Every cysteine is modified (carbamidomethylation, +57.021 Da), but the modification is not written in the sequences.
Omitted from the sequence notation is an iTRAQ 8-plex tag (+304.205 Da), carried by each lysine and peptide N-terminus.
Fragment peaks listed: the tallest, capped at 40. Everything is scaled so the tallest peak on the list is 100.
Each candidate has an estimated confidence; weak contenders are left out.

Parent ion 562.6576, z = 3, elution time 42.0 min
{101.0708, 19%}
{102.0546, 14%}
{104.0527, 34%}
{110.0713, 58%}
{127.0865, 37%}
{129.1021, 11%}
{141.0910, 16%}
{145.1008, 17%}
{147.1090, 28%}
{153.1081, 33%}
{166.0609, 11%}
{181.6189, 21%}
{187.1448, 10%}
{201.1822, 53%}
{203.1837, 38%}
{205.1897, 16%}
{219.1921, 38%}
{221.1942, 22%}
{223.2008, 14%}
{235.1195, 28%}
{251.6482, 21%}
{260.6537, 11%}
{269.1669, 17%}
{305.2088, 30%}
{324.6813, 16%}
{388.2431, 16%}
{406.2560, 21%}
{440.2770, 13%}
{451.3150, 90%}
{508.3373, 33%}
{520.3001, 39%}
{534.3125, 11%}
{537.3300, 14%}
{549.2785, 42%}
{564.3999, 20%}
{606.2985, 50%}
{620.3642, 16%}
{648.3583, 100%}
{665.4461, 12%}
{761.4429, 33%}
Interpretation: TNQLMETLK
Probability: 0.99
Close rivals: none
Modifications: only the fixed ones
Chemical formula: C59[13C]14H128N18[15N]2O22S
Bond coverage: 7 of 8
Order not fixed by the main ion series: M5-E6
Matched peaks:
{101.0708, 19%} (imm(Q))
{102.0546, 14%} (imm(E))
{104.0527, 34%} (imm(M))
{110.0713, 58%} (unknown)
{127.0865, 37%} (unknown)
{129.1021, 11%} (unknown)
{141.0910, 16%} (unknown)
{145.1008, 17%} (unknown)
{147.1090, 28%} (unknown)
{153.1081, 33%} (unknown)
{166.0609, 11%} (unknown)
{181.6189, 21%} (unknown)
{187.1448, 10%} (unknown)
{201.1822, 53%} (unknown)
{203.1837, 38%} (unknown)
{205.1897, 16%} (unknown)
{219.1921, 38%} (unknown)
{221.1942, 22%} (unknown)
{223.2008, 14%} (unknown)
{235.1195, 28%} (unknown)
{251.6482, 21%} (unknown)
{260.6537, 11%} (unknown)
{269.1669, 17%} (unknown)
{305.2088, 30%} (cleaved tag)
{324.6813, 16%} (unknown)
{388.2431, 16%} (unknown)
{406.2560, 21%} (b1)
{440.2770, 13%} (unknown)
{451.3150, 90%} (y1)
{508.3373, 33%} (unknown)
{520.3001, 39%} (b2)
{534.3125, 11%} (unknown)
{537.3300, 14%} (unknown)
{549.2785, 42%} (unknown)
{564.3999, 20%} (y2)
{606.2985, 50%} (unknown)
{620.3642, 16%} (a3)
{648.3583, 100%} (b3)
{665.4461, 12%} (y3)
{761.4429, 33%} (b4)

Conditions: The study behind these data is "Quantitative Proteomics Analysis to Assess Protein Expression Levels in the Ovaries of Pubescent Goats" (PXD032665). The sample was sourced from Capra hircus. Conditions of this sample: strain: Anhui white goat; material: ovary; itraq mix: prepubertal and pubertal ovaries. Proteins were proteolysed with trypsin. Instrument | Q Exactive HF.